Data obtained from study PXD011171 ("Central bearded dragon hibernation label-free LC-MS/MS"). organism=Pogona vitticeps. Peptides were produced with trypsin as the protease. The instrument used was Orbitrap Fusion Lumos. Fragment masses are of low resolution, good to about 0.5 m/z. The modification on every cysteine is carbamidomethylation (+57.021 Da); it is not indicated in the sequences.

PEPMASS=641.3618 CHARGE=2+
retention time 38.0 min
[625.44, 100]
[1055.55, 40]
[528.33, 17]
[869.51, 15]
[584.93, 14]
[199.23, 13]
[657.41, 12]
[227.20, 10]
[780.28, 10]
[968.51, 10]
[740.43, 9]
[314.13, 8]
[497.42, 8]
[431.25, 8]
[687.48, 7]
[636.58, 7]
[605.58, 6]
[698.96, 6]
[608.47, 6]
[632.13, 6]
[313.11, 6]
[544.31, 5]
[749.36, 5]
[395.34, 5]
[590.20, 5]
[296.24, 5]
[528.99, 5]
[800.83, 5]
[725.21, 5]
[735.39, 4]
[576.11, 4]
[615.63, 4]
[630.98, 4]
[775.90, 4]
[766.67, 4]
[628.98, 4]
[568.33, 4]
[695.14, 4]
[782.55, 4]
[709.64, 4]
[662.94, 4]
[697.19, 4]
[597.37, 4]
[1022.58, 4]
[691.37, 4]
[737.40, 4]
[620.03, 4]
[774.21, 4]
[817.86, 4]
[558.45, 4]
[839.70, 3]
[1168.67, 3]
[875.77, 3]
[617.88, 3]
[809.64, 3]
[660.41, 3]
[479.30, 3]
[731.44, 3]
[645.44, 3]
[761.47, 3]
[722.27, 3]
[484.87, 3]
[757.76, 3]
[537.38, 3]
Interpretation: ILSVEDPPQRK (prob. 0.99)
Modified residues: none
Monoisotopic mass: 1280.7089 Da
Precursor mass error: +0.2 ppm
Intensity explained: 56%
Cleavages seen: 8 of 10
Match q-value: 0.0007
From protein: Electron transfer flavoprotein subunit beta (ETFB, A0ABM5ET46)
Taxon: Pogona vitticeps
Observed mass: 1280.709 Da
Annotation: 625.44 y5 | 1055.55 y9 | 528.33 y4 | 869.51 y7 | 584.93 y10^2+ | 199.23 a2 | 657.41 b6 | 227.20 b2 | 968.51 y8 | 740.43 y6 | 314.13 b3 | 431.25 y3 | 395.34 b4-18 | 296.24 b3-18 | 1168.67 y10 | 484.87 y8^2+